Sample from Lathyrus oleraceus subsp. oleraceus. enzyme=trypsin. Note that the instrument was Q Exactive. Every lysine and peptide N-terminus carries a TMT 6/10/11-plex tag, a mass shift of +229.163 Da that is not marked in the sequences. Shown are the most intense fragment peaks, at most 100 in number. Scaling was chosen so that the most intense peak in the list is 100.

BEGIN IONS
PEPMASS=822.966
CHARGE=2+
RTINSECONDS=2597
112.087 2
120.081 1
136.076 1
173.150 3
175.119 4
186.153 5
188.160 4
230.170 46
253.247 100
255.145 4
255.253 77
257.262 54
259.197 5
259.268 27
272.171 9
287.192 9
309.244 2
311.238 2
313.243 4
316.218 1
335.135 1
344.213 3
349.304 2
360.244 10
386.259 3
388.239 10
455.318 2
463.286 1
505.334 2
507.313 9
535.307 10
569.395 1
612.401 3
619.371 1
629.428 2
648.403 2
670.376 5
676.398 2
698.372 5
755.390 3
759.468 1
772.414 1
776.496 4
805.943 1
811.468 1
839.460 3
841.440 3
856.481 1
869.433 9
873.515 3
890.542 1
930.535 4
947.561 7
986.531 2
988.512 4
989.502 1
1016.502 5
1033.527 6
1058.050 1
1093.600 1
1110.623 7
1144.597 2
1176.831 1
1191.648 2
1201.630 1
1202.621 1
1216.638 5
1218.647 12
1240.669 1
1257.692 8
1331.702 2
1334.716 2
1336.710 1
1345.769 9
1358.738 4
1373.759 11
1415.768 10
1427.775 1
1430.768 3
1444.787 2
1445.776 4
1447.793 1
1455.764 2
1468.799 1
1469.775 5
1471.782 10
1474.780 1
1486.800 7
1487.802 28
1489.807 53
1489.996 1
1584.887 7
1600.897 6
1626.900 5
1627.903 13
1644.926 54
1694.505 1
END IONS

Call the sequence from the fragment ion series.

With m/z 822.966 and charge 2+, the precursor has a neutral mass of 1643.917 Da.

y series, read from the C-terminus, starting from water plus a proton (19.018):
y1 175.119: +156.101 = R
y2 272.171: +97.052 = P
y3 629.428: +357.257 = K(+229.16)
y4 776.496: +147.068 = F
y5 890.542: +114.046 = N
y6 947.561: +57.019 = G
y7 1110.623: +163.062 = Y
y8 1257.692: +147.069 = F
y9 1358.738: +101.046 = T
Mass difference, last y ion to MH+: 286.19 = G with the terminal +229.16

We read the b series from the N-terminus, starting from a proton (1.007):
b1 287.192: +286.185 = G with the terminal +229.16
b2 388.239: +101.047 = T
b3 535.307: +147.068 = F
b4 698.372: +163.065 = Y
b5 755.390: +57.018 = G
b6 869.433: +114.043 = N
b7 1016.502: +147.069 = F
b8 1373.759: +357.257 = K(+229.16)
(MH+ - H2O) less the final b ion: 253.16 = possibly P + R (order not shown)

The matched peptide is GTFYGNFKPR, calculated mass 1643.919 Da.

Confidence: 99%
Peak identities:
* 1644.93 = p
* 230.17 = intact tag
* 1373.76 = b8
* 535.31 = b3
* 360.24 = a2
* 388.24 = b2
* 507.31 = a3
* 272.17 = y2
* 869.43 = b6
* 287.19 = b1
* 1345.77 = a8
* 1257.69 = y8
* 1110.62 = y7
* 947.56 = y6
* 1016.50 = b7
* 670.38 = a4
* 698.37 = b4
* 259.20 = a1
* 175.12 = y1
* 1358.74 = y9
* 988.51 = a7
* 255.15 = y2-NH3
* 930.54 = y6-NH3
* 776.50 = y4
* 755.39 = b5
* 841.44 = a6
* 612.40 = y3-NH3
* 873.52 = y5-NH3
* 112.09 = imm. R-NH3
* 629.43 = y3
* 890.54 = y5
* 759.47 = y4-NH3
* 1240.67 = y8-NH3
* 120.08 = imm. F
* 136.08 = imm. Y
* 1093.60 = y7-NH3